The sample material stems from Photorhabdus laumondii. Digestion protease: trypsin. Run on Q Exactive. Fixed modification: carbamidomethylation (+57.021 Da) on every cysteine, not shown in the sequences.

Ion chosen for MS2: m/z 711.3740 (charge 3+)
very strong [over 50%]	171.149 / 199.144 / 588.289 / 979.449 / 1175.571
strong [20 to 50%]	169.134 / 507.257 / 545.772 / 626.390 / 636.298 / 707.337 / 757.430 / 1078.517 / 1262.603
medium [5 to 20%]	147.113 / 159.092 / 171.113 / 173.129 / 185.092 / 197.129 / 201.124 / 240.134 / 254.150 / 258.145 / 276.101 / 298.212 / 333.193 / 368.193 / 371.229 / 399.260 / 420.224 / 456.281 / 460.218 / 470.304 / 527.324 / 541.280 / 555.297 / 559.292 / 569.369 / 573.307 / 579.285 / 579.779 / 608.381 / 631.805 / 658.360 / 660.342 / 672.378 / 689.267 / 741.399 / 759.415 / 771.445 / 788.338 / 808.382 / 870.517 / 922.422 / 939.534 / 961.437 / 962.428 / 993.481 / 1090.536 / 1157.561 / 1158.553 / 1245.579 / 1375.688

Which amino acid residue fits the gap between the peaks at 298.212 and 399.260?
It works out to 101.048, which fits threonine (T) (residue mass 101.048).

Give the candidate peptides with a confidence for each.
VVVTGLGMLSPVGNTAESSWK
How sure: almost certain

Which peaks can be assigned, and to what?
979.449 = y9, 1175.571 = y11, 171.149 = a2, 199.144 = b2, 588.289 = y11 2+, 169.134 = internal PV-CO, 707.337 = y6, 1262.603 = y12, 1078.517 = y10, 757.430 = b8, 626.390 = b7, 507.257 = y4, 636.298 = y5, 808.382 = y7, 922.422 = y8, 159.092 = imm W, 197.129 = internal PV, 631.805 = y12 2+, 201.124 = internal VT, 1158.553 = y11-NH3, 939.534 = b10-H2O, 1157.561 = y11-H2O, 147.113 = y1, 962.428 = y9-NH3, 298.212 = b3, 579.779 = y11-NH3 2+, 579.285 = y11-H2O 2+, 420.224 = y3, 961.437 = y9-H2O, 333.193 = y2, 171.113 = internal GL, 569.369 = b6, 1375.688 = y13, 254.150 = internal PVG, 240.134 = internal VTG-H2O, 371.229 = internal VTGL, 870.517 = b9, 173.129 = internal VT-CO, 608.381 = b7-H2O, 399.260 = b4, 1245.579 = y12-NH3, 185.092 = internal SP, 368.193 = internal PVGN, 456.281 = b5, 258.145 = internal VTG
Probably co-isolated: HADYAMVWAPPYEMLANR (3+), giving 689.267 = b6, 788.338 = b7, 993.481 = y8, 1090.536 = y9